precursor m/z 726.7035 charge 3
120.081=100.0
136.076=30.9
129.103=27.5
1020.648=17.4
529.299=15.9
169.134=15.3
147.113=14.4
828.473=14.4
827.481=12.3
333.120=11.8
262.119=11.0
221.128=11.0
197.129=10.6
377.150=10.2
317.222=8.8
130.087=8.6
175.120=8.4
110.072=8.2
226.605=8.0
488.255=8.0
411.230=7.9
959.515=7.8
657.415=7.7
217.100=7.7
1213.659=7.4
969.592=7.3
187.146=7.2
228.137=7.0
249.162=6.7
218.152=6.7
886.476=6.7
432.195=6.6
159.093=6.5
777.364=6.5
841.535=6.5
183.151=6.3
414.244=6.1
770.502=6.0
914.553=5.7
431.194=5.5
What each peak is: 147.113 -> y1 +K; 218.152 -> y2 +A; 317.222 -> y3 +V; 529.299 -> y5 +PD; 1213.659 -> y11; 262.119 -> b2 +FN; 377.150 -> b3 +D; 129.103 -> y1-H2O; 130.087 -> y1-NH3; 414.244 -> y4-H2O; 120.081 -> F immonium
Assignment: FNDVDFVKLDVDELPDVAK
Confidence: 90%
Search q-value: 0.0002; Observed mass: 2177.089 Da; Residues whose order the peaks leave open: F1-N2, V4-K8, L9-L14, P15-D16

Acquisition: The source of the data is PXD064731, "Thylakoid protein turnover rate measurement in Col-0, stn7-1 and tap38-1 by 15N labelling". Species sampled: Arabidopsis thaliana. The sample: strain: Col-0; genotype: wild type; treatment: 15N metabolic labelling. The proteins had been digested by trypsin. Data were collected with HCD fragmentation on Orbitrap Exploris 240.